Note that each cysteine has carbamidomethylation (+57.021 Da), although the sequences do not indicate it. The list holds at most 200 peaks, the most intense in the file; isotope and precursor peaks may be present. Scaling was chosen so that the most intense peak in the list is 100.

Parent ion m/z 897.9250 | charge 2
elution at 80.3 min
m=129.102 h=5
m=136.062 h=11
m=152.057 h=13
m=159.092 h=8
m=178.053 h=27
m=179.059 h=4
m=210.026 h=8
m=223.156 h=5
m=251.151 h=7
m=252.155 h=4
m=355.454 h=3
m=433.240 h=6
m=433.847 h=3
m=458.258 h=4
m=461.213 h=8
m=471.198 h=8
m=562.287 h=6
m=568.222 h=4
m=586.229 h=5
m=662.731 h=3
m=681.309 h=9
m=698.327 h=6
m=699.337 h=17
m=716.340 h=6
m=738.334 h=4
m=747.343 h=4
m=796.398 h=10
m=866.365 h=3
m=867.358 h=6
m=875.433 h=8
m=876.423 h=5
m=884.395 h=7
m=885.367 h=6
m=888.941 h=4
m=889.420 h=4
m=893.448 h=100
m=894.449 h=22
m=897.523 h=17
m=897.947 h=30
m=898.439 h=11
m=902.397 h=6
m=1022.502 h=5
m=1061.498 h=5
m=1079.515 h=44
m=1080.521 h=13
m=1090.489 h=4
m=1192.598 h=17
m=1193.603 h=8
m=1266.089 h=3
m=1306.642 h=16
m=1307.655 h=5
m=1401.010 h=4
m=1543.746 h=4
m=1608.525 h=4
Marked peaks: y4 at 433.240 | y5 +E at 562.287 | y6 +H at 699.337 | y7 +P at 796.398 | y8 +P at 893.448 | y9 +E at 1022.502 | y10 +G at 1079.515 | y11 +L at 1192.598 | y12 +N at 1306.642 | b7 at 716.340 | b9 +GE at 902.397 | y1-H2O at 129.102 | y8-H2O at 875.433 | y8-NH3 at 876.423 | y10-H2O at 1061.498 | b5-H2O at 471.198 | b6-NH3 at 586.229 | b7-H2O at 698.327 | b9-H2O at 884.395 | b9-NH3 at 885.367 | p-NH3 2+ at 889.420 | internal-EPPH at 461.213 | W immonium at 159.092 | y8 isotope at 894.449 | y10 isotope at 1080.521 | y11 isotope at 1193.603 | y12 isotope at 1307.655
Best match: GTGSWNLGEPPHEGTQK (confident)
Mods: none
Chemical formula: C77H115N23O27
Precursor error: +1.2 ppm
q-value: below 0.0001
Protein: Low molecular weight protein-tyrosine-phosphatase PtpA (ptpA, P0C5D2)
Taxon: Staphylococcus aureus
Precursor neutral mass: 1793.835 Da
Stretches of unproven order: G1-W5, G14-K17

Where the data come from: Taxon: Staphylococcus aureus. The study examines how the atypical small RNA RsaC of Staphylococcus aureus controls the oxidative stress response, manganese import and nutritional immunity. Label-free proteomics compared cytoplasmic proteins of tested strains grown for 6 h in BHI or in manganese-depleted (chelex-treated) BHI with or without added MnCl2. Recorded for this sample: material: cytoplasmic proteins; method: label-free nanoLC-MS/MS. Digestion enzyme: trypsin.